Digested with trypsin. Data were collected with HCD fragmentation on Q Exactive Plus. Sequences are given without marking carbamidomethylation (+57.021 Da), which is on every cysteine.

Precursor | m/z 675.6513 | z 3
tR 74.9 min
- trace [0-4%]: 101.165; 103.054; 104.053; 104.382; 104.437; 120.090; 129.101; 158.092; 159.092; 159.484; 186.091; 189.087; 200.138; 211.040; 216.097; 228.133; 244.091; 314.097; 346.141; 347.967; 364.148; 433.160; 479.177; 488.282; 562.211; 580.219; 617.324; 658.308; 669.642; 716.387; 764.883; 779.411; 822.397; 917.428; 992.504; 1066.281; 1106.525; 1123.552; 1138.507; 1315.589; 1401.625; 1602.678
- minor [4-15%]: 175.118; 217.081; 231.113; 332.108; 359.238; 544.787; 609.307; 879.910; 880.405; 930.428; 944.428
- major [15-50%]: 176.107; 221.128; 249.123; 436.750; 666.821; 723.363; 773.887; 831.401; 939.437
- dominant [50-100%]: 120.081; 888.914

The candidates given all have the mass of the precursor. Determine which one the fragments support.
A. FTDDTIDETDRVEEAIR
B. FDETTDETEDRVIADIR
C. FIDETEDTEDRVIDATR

A
Matching the b and y ions to the spectrum gives 18 for A, 2 for B and 2 for C.

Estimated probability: 99%
Matched peaks: 120.081 -> imm(F); 158.092 -> y1-NH3+; 175.118 -> y1+; 189.087 -> internal TD-CO; 217.081 -> internal TD; 221.128 -> a2+; 231.113 -> b2-H2O+; 249.123 -> b2+; 314.097 -> internal TDD-H2O; 332.108 -> internal TDD; 346.141 -> b3-H2O+; 359.238 -> y3+; 364.148 -> b3+; 436.750 -> y7++; 479.177 -> b4+; 488.282 -> y4+; 544.787 -> y9++; 562.211 -> b5-H2O+; 580.219 -> b5+; 609.307 -> y10++; 617.324 -> y5+; 658.308 -> y11-NH3++; 666.821 -> y11++; 669.642 -> p-H2O+++; 716.387 -> y6+; 723.363 -> y12++; 764.883 -> y13-H2O++; 773.887 -> y13++; 822.397 -> y14-H2O++; 831.401 -> y14++; 879.910 -> y15-H2O++; 880.405 -> y15-NH3++; 888.914 -> y15++; 930.428 -> y16-H2O++; 939.437 -> y16++